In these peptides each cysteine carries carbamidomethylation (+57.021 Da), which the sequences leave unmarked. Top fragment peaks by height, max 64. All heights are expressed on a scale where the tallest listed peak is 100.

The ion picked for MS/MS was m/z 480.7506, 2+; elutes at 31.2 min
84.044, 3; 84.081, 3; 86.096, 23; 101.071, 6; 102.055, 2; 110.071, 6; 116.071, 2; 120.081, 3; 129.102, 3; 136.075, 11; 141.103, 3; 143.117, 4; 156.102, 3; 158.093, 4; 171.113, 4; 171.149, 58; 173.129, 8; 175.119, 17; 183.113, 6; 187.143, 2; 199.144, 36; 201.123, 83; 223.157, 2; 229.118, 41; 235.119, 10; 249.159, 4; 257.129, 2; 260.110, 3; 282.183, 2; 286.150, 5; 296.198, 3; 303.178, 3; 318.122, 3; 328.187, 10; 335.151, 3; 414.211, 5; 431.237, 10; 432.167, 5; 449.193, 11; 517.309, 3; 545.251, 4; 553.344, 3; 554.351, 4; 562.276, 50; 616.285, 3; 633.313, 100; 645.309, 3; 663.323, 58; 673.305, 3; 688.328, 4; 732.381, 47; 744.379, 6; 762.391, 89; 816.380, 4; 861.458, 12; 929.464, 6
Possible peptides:
1) DLVAMQQR, confident, 99%
Modifications: none | Monoisotopic mass: 959.4859 Da | Precursor error: +0.8 ppm | Bond coverage: 6 of 7 | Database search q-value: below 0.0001 | Protein: Signal recognition particle subunit SRP72 (TGME49_275802, S8GJ89) | Observed mass: 959.487 Da
Annotated peaks:
| m/z | ion |
|---|---|
| 633.31 | y5 |
| 201.12 | a2 |
| 562.28 | y4 |
| 732.38 | y6 |
| 229.12 | b2 |
| 86.10 | immonium L/I |
| 175.12 | y1 |
| 431.24 | y3 |
| 328.19 | b3 |
| 101.07 | immonium Q |
| 286.15 | y2-NH3 |
| 414.21 | y3-NH3 |
| 171.11 | int. VA |
| 545.25 | y4-NH3 |
| 143.12 | int. VA-CO |
| 158.09 | y1-NH3 |
| 84.04 | immonium Q-NH3 |
| 616.29 | y5-NH3 |
| 303.18 | y2 |
Probable co-eluting peptide: VVVTLNCR (2+), giving b2 199.14, y2 335.15, y3 449.19, y5 663.32, y6 762.39, y7 861.46

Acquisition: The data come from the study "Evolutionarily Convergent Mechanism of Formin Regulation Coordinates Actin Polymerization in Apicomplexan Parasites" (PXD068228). Organism of origin: Toxoplasma gondii ME49. Conditions of this sample: strain: ME49; extract: in-gel tryptic digest. enzyme=trypsin. The data come from Orbitrap Eclipse.